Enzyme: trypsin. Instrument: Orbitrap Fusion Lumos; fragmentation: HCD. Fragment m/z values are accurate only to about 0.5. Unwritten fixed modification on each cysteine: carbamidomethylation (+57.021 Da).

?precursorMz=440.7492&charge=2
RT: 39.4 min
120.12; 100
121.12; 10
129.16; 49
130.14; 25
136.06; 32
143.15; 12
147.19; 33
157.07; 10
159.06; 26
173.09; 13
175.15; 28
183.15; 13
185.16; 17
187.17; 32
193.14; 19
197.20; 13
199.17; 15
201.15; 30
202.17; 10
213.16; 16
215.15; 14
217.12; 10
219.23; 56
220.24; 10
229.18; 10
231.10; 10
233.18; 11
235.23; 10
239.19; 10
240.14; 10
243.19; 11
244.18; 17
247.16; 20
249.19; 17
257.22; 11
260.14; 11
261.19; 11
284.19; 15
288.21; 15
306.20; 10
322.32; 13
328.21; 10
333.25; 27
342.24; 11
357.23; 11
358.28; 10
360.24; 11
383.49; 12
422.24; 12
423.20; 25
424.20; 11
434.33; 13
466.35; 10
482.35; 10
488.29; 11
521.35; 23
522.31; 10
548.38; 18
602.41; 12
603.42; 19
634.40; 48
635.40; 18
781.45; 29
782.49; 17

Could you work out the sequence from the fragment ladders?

For the precursor at m/z 440.7492 in charge state 2+, the neutral mass is 879.484 Da.

From a start of water plus a proton (19.018), the y ions read from the C-terminal end:
y1 147.19: +128.17 = K/Q
y2 333.25: +186.06 = W
y3 434.33: +101.08 = T
y4 521.35: +87.02 = S
y5 634.40: +113.05 = L/I
y6 781.45: +147.05 = F
From the last y ion to the intact peptide (MH+): 99.04 = V

b ladder, starting at 1.007 for a proton, read from the N-terminus:
b2 247.16: +246.15 = possibly D + M, or F + V, or M(+15.99) + V (order not shown)
b3 360.24: +113.08 = L/I
b5 548.38: +188.14 = possibly G + M, or S + T (order not shown)
From: last b ion; to: whole peptide (MH+ - H2O); difference: 314.10 = possibly K/Q + W (order not shown)

It matches VFLSTWK, which is 879.485 Da by calculation. The masses do not tell L from I or K from Q, so that choice is not read from the ladders.

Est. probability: 99%
Identified fragments: [(147.19, "y1 +K"), (333.25, "y2 +W"), (434.33, "y3 +T"), (521.35, "y4 +S"), (261.19, "y4²⁺"), (634.40, "y5 +L"), (781.45, "y6 +F"), (247.16, "b2 +VF"), (360.24, "b3 +L"), (548.38, "b5 +ST"), (129.16, "y1-H2O"), (229.18, "b2-H2O"), (342.24, "b3-H2O"), (219.23, "a2"), (120.12, "immonium F"), (159.06, "immonium W"), (522.31, "y4 M+1"), (635.40, "y5 M+1"), (782.49, "y6 M+1")]